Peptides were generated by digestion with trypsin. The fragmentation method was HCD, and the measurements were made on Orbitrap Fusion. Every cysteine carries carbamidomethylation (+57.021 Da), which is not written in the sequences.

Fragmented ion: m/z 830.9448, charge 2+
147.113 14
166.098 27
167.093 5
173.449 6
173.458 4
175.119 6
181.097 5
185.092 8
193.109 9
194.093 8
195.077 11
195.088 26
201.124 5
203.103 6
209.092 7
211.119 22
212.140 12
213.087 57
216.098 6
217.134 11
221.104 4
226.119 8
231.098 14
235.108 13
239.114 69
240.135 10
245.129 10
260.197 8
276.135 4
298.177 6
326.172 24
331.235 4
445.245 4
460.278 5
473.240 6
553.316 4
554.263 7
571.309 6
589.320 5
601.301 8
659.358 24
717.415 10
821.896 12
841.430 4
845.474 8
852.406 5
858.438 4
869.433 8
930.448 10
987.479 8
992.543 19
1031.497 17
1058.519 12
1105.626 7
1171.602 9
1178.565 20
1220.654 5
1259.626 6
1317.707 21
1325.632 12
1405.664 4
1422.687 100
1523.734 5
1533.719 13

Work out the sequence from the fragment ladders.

For precursor m/z 830.9448 and charge 2+: neutral mass 1659.875 Da.

For the y series, read from the C-terminus and start from water plus a proton (19.018):
y1 147.113: +128.095 = K
y2 260.197: +113.084 = L/I
y3 331.235: +71.038 = A
y4 460.278: +129.043 = E
y5 589.320: +129.042 = E
y6 717.415: +128.095 = K
y7 845.474: +128.059 = Q
y8 992.543: +147.069 = F
y9 1105.626: +113.083 = L/I
y10 1220.654: +115.028 = D
y11 1317.707: +97.053 = P
End of the y ladder to MH+: 343.18 = a gap of unknown composition

These singly charged ions give only part of the sequence: [343.18 Da]PDLFQKEEALK. L = Leu or Ile.

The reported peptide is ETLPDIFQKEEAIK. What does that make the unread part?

343.18 = ETL (calculated 343.174)
Peptide mass: 1659.872 Da (calculated).

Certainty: 99%
Peaks accounted for: y_1 147.113, a_2 203.103, b_2-H2O 213.087, b_2 231.098, y_2 260.197, b_3-H2O 326.172, y_3 331.235, y_4 460.278, internal-PDIF 473.240, y_9^2 553.316, y_5-H2O 571.309, y_5 589.320, internal-PDIFQ 601.301, y_11^2 659.358, y_6 717.415, y_7 845.474, y_8 992.543, y_9 1105.626, y_10 1220.654, y_11 1317.707